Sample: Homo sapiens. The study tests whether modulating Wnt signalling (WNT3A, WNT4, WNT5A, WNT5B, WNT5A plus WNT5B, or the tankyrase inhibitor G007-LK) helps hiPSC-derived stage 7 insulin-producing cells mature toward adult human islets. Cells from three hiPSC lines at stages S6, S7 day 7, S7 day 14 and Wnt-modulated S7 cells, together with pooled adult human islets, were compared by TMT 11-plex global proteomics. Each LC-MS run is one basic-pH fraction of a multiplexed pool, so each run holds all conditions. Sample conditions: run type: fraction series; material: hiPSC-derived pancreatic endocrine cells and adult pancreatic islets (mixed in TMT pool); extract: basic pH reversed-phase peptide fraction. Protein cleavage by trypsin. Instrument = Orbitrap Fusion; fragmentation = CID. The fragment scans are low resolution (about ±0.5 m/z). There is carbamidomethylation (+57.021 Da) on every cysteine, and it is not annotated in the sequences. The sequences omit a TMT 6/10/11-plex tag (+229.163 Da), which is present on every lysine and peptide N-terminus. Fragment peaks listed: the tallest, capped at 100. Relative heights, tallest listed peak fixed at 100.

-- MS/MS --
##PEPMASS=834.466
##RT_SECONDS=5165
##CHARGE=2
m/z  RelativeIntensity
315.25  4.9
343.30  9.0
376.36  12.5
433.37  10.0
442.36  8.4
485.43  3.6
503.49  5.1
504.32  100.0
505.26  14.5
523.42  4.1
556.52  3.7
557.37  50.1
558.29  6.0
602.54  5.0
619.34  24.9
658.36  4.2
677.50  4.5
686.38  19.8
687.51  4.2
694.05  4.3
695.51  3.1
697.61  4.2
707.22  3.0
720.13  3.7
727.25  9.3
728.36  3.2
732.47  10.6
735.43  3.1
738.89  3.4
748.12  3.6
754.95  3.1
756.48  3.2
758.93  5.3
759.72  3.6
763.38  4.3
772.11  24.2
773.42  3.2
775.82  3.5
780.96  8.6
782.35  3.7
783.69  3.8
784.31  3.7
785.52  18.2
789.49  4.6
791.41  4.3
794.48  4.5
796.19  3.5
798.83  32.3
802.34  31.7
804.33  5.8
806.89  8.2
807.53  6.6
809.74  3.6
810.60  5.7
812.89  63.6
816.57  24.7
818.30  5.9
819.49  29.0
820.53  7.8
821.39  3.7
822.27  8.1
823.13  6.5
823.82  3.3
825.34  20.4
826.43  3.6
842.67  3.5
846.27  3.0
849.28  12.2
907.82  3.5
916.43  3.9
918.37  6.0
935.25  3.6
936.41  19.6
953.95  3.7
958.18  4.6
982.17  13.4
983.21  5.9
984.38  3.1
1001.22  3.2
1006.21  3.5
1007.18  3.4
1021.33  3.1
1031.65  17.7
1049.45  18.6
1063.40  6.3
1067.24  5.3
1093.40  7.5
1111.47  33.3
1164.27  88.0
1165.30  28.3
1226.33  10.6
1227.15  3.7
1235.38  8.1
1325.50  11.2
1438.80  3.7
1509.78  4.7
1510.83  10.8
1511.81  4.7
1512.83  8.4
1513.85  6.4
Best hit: LVDEYSLN[Deamidated]AGK
P(correct): 99%
Monoisotopic mass: 1666.9183 Da; Matched intensity: 57%; Cleavages seen: 10 of 10; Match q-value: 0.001; Source protein: Hexokinase-1 (HK1, P19367); Residues: 728-738
Fragment ions: a1 (315.25), b1 (343.30), y1 (376.36), y2 (433.37), b2 (442.36), y3 (504.32), y3 isotope (505.26), b3 (557.37), b3 isotope (558.29), y4 (619.34), a4 (658.36), b4 (686.38), b4 isotope (687.51), y5 (732.47), y6-NH3 (802.34), y6 (819.49), y6 isotope (820.53), precursor-H2O^2+ (825.34), b5 (849.28), b6-H2O (918.37), b6 (936.41), b7-H2O (1031.65), b7 (1049.45), y8 (1111.47), b8 (1164.27), b8 isotope (1165.30), y9 (1226.33), y9 isotope (1227.15), b9 (1235.38), y10 (1325.50)